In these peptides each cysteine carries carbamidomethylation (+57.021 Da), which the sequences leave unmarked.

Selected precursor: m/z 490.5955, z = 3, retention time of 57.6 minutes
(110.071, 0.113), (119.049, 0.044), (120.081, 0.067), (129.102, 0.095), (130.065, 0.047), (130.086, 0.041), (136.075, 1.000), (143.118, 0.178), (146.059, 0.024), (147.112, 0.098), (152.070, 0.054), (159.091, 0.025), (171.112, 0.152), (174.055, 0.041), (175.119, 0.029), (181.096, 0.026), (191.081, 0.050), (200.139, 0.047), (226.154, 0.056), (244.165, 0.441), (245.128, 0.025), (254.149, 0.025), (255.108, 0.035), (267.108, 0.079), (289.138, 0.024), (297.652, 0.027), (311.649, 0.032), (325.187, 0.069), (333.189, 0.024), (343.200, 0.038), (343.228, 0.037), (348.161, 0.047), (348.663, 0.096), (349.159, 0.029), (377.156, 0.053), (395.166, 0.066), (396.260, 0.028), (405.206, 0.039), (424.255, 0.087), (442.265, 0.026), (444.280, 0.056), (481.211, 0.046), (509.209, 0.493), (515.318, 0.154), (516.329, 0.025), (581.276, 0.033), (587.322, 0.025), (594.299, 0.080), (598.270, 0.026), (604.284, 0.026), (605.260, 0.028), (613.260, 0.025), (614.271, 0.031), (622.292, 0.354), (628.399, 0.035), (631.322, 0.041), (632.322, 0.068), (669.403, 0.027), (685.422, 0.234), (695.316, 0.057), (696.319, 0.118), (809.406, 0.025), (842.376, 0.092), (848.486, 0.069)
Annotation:
- 110.071: immonium H
- 129.102: y1-H2O
- 130.086: y1-NH3
- 136.075: immonium Y
- 143.118: int. GI-CO
- 147.112: y1
- 171.112: int. GI
- 226.154: y2-H2O
- 244.165: y2
- 255.108: b4 2+
- 267.108: b2
- 311.649: b5 2+
- 377.156: b3-H2O
- 395.166: b3
- 444.280: y4
- 481.211: a4
- 509.209: b4
- 515.318: y5
- 594.299: a5
- 604.284: b5-H2O
- 605.260: b5-NH3
- 622.292: b5
- 628.399: y6
- 685.422: y7
- 842.376: b7
- 848.486: y8
Rank 1: HEQNLYGIATVPK
Est. probability: 0.99
Mods: none; Molecular formula: C66H104N18O20; Calculated mass: 1468.7674 Da; Precursor error: -1.9 ppm; Bonds covered: 10 of 12; Taxon: Marchantia polymorpha; Precursor neutral mass: 1468.765 Da; Order not fixed by the main ion series: H1-E2, T10-V11

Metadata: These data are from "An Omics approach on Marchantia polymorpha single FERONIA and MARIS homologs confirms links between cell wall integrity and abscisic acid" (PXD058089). Derived from Marchantia polymorpha. Sample conditions: run type: fraction series; material: thallus with rhizoids; pooled conditions: Tak-1, Tak-2, Mpfer-1, Mpmri-1; extract: strong cation exchange fractionation; fraction: SCX fraction 8. Proteins were proteolysed with trypsin. Spectra were acquired by HCD fragmentation; the instrument was Q Exactive Plus.